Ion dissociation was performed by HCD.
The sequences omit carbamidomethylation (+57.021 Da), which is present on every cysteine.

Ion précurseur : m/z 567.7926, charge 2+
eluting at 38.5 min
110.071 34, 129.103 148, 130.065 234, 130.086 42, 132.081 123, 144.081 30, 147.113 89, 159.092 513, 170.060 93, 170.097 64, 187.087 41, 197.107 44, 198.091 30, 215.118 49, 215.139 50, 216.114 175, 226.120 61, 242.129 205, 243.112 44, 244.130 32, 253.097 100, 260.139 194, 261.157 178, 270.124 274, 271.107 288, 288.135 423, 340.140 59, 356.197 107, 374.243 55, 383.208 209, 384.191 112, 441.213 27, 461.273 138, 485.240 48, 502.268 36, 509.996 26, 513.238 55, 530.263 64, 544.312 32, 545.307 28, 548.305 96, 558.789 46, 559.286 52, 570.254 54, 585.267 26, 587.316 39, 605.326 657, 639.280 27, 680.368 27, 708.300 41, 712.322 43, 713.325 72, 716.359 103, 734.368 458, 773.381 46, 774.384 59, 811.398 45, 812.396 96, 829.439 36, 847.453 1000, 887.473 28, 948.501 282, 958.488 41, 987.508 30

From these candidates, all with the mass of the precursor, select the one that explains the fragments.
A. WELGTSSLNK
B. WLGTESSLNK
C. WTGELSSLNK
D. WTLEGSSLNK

Best fit: D

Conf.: 0.99
Matched peaks: 129.103 [y1-H2O+], 130.086 [y1-NH3+], 147.113 [y1+], 159.092 [immonium W], 215.139 [int(TL)], 244.130 [y2-NH3+], 260.139 [a2+], 261.157 [y2+], 270.124 [b2-H2O+], 288.135 [b2+], 374.243 [y3+], 383.208 [b3-H2O+], 461.273 [y4+], 502.268 [a4+], 530.263 [b4+], 548.305 [y5+], 558.789 [p-H2O++], 559.286 [p-NH3++], 587.316 [y6-H2O+], 605.326 [y6+], 716.359 [y7-H2O+], 734.368 [y7+], 829.439 [y8-H2O+], 847.453 [y8+], 948.501 [y9+]